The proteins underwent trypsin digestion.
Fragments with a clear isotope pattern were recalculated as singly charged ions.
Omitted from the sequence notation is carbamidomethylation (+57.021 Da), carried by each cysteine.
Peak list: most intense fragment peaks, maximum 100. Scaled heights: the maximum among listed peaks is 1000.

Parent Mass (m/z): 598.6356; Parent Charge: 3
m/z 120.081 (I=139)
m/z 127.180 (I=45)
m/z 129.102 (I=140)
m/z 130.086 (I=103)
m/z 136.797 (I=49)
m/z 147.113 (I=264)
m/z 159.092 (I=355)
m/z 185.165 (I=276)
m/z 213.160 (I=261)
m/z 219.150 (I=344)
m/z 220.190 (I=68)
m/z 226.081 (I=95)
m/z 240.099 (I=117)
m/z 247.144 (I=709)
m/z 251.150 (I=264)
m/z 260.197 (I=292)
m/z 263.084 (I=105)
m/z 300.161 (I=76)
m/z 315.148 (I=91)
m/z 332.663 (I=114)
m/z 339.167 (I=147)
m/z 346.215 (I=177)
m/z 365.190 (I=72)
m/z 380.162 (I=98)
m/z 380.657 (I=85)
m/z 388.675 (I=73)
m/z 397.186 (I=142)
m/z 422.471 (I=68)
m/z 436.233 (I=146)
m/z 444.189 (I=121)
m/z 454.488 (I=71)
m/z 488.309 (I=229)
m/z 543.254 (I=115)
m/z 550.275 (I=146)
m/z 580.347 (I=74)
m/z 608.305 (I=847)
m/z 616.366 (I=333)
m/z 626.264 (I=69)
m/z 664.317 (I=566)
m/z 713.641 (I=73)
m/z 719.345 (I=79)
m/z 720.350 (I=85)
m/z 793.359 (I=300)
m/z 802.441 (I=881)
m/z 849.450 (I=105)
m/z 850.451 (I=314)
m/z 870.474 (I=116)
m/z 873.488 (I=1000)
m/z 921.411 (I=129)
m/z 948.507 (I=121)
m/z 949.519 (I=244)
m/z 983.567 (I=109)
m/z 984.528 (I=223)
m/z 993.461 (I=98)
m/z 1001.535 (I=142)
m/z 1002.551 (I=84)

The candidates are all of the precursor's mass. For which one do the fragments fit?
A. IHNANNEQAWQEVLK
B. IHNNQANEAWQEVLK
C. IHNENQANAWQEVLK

A, that is, IHNANNEQAWQEVLK. Looking at matched b and y ions, we get 16 for A, 9 for B and 9 for C.

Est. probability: 0.99
Ion assignments: 129.102 y1-H2O | 130.086 y1-NH3 | 147.113 y1 | 159.092 imm W | 185.165 internal-VL-CO | 213.160 internal-VL | 251.150 b2 | 260.197 y2 | 315.148 internal-WQ | 332.663 b6²⁺ | 365.190 b3 | 388.675 b7-NH3²⁺ | 397.186 b7²⁺ | 436.233 b4 | 444.189 internal-WQE | 488.309 y4 | 543.254 internal-WQEV | 550.275 b5 | 616.366 y5 | 664.317 b6 | 793.359 b7 | 802.441 y6 | 873.488 y7 | 921.411 b8 | 984.528 y8-NH3 | 1001.535 y8